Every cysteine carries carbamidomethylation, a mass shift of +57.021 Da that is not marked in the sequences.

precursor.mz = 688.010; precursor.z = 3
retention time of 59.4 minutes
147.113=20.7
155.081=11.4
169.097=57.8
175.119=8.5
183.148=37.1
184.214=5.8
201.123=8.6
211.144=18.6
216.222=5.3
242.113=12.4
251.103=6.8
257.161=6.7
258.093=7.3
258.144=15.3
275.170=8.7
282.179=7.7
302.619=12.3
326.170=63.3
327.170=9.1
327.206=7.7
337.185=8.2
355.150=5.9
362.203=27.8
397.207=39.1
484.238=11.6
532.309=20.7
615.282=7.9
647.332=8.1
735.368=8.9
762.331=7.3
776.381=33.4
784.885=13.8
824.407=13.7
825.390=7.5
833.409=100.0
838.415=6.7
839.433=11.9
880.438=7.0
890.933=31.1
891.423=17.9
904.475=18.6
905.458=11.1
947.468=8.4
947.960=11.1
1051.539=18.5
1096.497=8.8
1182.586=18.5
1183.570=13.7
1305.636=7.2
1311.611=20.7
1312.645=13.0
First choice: APLDPGSIEMFKEDAVSQK, firm, 99%
Mods: none; Chemical formula: C90H144N22O31S; Matched intensity: 77%; Species: Aspergillus brasiliensis; Observed mass: 2061.008 Da; Residues the ladder does not order: A1-P2, G6-I8, A15-V16
Interpreted peaks: 147.11 = y1, 155.08 = internal PG, 169.10 = b2, 183.15 = internal PL-CO, 201.12 = internal SI, 211.14 = internal PL, 242.11 = internal PGS, 257.16 = y2-H2O, 258.14 = y2-NH3, 275.17 = y2, 282.18 = b3, 326.17 = internal PLD, 362.20 = y3, 397.21 = b4, 484.24 = internal PGSIE, 532.31 = y5, 615.28 = internal PGSIEM, 647.33 = y6, 776.38 = y7, 784.89 = y14 2+, 824.41 = y15-H2O 2+, 833.41 = y15 2+, 880.44 = b9, 890.93 = y16 2+, 904.48 = y8, 947.47 = y17 2+, 1051.54 = y9, 1182.59 = y10, 1311.61 = y11

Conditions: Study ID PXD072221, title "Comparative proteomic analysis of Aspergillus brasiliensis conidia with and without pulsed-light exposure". Sample organism: Aspergillus brasiliensis CBS 101740. Sample details: strain: CBS 101740; material: conidia; treatment: pulsed light; dose: 1.24 J/cm2. Protease for the digest: trypsin. The measurements were made on Q Exactive HF.